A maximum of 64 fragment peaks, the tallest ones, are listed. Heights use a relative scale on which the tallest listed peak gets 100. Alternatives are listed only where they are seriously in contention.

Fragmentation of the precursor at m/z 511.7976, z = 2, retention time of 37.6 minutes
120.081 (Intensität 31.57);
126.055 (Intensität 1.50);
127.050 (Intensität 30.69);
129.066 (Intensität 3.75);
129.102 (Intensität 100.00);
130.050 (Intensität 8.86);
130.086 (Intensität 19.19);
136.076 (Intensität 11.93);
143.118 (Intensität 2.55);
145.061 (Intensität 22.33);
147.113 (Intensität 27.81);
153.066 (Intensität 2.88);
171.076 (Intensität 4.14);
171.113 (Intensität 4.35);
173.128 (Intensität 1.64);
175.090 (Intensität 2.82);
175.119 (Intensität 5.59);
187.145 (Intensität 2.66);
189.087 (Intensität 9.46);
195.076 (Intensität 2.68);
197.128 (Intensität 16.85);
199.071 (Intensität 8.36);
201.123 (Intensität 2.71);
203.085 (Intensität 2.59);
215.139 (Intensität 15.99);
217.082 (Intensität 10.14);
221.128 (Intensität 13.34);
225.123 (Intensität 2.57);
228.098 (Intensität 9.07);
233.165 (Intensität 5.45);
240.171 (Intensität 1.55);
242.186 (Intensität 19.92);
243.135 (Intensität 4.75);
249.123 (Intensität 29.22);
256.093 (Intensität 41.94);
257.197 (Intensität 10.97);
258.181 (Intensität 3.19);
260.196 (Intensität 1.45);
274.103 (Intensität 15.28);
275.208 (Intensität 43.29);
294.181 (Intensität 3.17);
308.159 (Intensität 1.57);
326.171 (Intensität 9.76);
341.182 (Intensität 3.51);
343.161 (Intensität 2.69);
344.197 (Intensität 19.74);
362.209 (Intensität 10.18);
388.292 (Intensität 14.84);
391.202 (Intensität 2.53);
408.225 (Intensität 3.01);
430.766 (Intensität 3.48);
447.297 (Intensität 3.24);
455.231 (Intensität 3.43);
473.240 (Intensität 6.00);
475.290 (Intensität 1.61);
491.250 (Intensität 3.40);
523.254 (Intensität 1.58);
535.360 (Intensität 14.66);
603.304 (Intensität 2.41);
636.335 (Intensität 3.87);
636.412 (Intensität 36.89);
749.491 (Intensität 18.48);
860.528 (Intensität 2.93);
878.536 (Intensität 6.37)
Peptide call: GSEITFIKK 0.99
PTMs: none
Formula: C47H79N11O14
Calculated mass: 1021.5808 Da
Precursor error: -0.1 ppm
Intensity explained: 83%
Cleavages seen: 7 of 8
Neutral mass: 1021.581 Da
Residues whose order the peaks leave open: G1-S2
What each peak is: 120.081 = immonium F, 127.050 = b2-H2O, 129.102 = y1-H2O, 130.086 = y1-NH3, 145.061 = b2, 147.113 = y1, 187.145 = internal-IT-CO, 189.087 = internal-SE-CO, 197.128 = internal-IT-H2O, 199.071 = internal-SE-H2O, 215.139 = internal-IT, 217.082 = internal-SE, 221.128 = internal-TF-CO, 225.123 = internal-EI-H2O, 242.186 = internal-IK, 243.135 = internal-EI, 249.123 = internal-TF, 256.093 = b3-H2O, 257.197 = y2-H2O, 258.181 = y2-NH3, 274.103 = b3, 275.208 = y2, 344.197 = internal-ITF-H2O, 362.209 = internal-ITF, 388.292 = y3, 430.766 = y7-H2O++, 475.290 = internal-ITFI, 491.250 = internal-EITF, 535.360 = y4, 636.412 = y5, 749.491 = y6, 860.528 = y7-H2O, 878.536 = y7

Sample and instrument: Digestion of the proteins employed trypsin. The instrument was Q Exactive.